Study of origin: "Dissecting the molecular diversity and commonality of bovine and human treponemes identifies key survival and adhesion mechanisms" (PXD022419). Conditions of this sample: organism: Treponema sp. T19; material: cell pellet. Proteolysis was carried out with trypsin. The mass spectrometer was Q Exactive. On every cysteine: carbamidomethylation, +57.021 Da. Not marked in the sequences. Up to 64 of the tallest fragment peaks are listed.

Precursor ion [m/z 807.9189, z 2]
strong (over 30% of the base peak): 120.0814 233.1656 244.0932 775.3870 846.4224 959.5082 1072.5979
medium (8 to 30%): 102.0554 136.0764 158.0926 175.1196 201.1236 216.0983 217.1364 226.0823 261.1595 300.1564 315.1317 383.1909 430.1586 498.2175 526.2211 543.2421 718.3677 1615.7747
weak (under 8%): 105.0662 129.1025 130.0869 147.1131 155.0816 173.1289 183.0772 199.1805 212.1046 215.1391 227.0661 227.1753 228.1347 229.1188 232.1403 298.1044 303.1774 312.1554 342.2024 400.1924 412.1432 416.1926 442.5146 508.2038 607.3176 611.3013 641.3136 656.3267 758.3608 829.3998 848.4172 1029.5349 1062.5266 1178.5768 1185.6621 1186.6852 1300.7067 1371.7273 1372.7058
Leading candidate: NEADLLIAGPGFNAGR
Chance of being right: 99%
Modifications: none | Precursor mass error: +4.4 ppm | Matched intensity: 76% | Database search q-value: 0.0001 | Protein: Glycine/betaine/sarcosine/D-proline reductase family selenoprotein B (HMPREF9195_00486, A0AA87TFR0) | Position in protein: 77-92 | Stretches of unproven order: N1-E2, P10-N13
Annotated peaks:
* 175.12 = y1
* 232.14 = y2
* 303.18 = y3
* 718.37 = y7
* 775.39 = y8
* 846.42 = y9
* 959.51 = y10
* 1072.60 = y11
* 1300.71 = y13
* 1371.73 = y14
* 244.09 = b2
* 315.13 = b3
* 430.16 = b4
* 543.24 = b5
* 656.33 = b6
* 158.09 = y1-NH3
* 400.19 = y4-NH3
* 758.36 = y8-NH3
* 829.40 = y9-NH3
* 226.08 = b2-H2O
* 227.07 = b2-NH3
* 298.10 = b3-NH3
* 412.14 = b4-H2O
* 526.22 = b5-NH3
* 216.10 = a2
* 155.08 = int(GP)
* 199.18 = int(LL-CO)
* 201.12 = int(DL-CO)
* 212.10 = int(GPG)
* 227.18 = int(LL)
* 229.12 = int(DL)
* 300.16 = int(ADL)
* 342.20 = int(DLL)
* 416.19 = int(PGFN)
* 102.06 = immonium E
* 120.08 = immonium F